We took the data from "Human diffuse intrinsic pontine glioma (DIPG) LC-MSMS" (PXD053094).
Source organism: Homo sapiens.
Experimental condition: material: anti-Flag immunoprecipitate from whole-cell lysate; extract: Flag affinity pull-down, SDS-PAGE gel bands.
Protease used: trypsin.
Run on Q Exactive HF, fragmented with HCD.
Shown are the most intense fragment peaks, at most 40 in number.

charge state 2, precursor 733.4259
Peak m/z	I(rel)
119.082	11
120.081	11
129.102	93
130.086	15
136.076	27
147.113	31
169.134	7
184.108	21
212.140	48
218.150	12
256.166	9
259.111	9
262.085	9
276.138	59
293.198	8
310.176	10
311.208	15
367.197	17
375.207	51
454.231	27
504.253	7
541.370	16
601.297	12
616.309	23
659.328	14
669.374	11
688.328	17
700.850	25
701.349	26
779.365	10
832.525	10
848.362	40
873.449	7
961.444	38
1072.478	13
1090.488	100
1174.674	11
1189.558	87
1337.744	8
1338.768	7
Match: KYNDIYKPLLAK [99%]
Mods: none; Precursor mass error: +2.2 ppm; Cleavages seen: 6 of 11; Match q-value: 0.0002; Organism: Homo sapiens; Residues the ladder does not order: N3-I5, Y6-K7, P8-L10
Labelled peaks: 129.102 -> y1-H2O; 130.086 -> y1-NH3; 136.076 -> immonium Y; 147.113 -> y1; 218.150 -> y2; 454.231 -> b7-H2O^2+; 541.370 -> y5; 616.309 -> b5-H2O; 669.374 -> y11^2+; 779.365 -> b6-H2O; 832.525 -> y7; 1174.674 -> y10; 1337.744 -> y11